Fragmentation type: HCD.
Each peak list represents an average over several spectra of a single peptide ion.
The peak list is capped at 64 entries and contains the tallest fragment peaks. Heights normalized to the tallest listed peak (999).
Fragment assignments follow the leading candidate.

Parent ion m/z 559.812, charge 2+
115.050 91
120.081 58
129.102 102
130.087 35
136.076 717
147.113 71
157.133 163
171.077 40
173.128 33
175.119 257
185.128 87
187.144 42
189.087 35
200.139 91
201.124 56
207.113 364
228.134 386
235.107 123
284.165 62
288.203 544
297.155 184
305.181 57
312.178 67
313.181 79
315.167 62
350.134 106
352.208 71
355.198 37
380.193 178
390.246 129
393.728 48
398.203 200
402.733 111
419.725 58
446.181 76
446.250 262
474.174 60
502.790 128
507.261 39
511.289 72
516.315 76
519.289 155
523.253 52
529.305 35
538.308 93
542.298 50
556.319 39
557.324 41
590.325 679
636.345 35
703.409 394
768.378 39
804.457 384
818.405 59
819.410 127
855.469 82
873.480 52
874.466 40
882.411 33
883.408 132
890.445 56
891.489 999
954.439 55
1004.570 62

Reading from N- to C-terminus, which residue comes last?
Arginine (R).

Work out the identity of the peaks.
  891.489 y_8
  590.325 y_5
  703.409 y_6
  228.134 b_2
  804.457 y_7
  446.250 y_8++
  175.119 y_1
  398.203 b_4-H2O
  297.155 b_3-H2O
  157.133 int. IA-CO
  519.289 y_4
  390.246 y_3
  502.790 y_9++
  402.733 y_7++
  115.050 b_1
  200.139 a_2
  185.128 int. IA
  511.289 b_5-H2O
  352.208 y_6++
  315.167 b_3
  1004.570 y_9
  201.124 int. IS
  873.480 y_8-H2O
  393.728 y_7-H2O++
  874.466 y_8-NH3
  171.077 int. ST-H2O
  189.087 int. ST
  173.128 int. IS-CO

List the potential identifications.
  [+43.0058]-AISTIAESKR (0.99)

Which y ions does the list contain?
y1, y3, y4, y5, y6, y7, y8 and y9.

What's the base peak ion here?
That's y_8 at m/z 891.489, in other words the last 8 residues (STIAESKR), charge 1+.

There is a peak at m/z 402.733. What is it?
The peak at m/z 402.733 comes from y_7++, that is, the last 7 residues (TIAESKR), charge 2+.